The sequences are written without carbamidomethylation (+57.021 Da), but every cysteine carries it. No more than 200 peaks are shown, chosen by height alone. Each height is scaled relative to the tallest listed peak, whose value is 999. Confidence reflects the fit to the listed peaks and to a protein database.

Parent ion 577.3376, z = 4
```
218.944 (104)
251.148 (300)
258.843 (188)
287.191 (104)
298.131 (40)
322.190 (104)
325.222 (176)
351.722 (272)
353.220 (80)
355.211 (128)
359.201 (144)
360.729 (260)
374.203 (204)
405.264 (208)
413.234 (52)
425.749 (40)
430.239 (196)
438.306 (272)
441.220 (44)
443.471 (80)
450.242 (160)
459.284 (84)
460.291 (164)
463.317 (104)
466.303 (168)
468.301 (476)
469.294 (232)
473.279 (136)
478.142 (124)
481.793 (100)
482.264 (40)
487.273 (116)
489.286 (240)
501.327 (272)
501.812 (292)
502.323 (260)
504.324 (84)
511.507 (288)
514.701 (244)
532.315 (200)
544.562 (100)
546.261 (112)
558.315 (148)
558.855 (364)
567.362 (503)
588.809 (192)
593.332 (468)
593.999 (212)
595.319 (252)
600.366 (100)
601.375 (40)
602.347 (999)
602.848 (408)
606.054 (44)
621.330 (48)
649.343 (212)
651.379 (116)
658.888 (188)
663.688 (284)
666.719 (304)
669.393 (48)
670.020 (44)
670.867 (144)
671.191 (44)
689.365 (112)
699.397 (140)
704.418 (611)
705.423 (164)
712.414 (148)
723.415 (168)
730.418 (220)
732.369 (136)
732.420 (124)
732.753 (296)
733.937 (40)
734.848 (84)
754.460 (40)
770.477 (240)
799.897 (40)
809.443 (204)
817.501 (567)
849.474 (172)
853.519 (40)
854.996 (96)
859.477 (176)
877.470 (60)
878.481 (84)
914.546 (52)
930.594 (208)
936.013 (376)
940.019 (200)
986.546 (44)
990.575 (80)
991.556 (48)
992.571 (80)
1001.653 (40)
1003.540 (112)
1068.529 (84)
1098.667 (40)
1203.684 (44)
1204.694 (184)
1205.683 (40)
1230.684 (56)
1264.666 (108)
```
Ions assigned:
  355.211 y3
  468.301 y4
  567.362 y5
  704.418 y6
  817.501 y7
  930.594 y8
  1203.684 y11
  602.347 y11 2+
  658.888 y12 2+
  732.420 y13 2+
  699.397 y18 3+
  438.306 b4
  990.575 b8
  651.379 b17 3+
  593.332 y11-H2O 2+
  723.415 y13-H2O 2+
  487.273 b8-NH3 2+
  322.190 LHA internal
  325.222 PVK internal
  601.375 PVKYL internal
  730.418 PVKYLE internal
  602.848 y11 2+ M+1
  705.423 y6 M+1
Best match: IPVKYLEFISDAIIHVLHAK
Chance of being right: 0.98
Modified residues: none
Molecular formula: C111H176N26O27
Calculated mass: 2305.3198 Da
Mass error: +0.6 ppm
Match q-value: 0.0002
Source protein: Myoglobin (MB, P02190)

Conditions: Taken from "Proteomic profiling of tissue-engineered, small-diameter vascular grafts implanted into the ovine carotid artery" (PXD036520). Sample species: Ovis aries. Protease for the digest: trypsin. The instrument in this experiment was timsTOF Pro.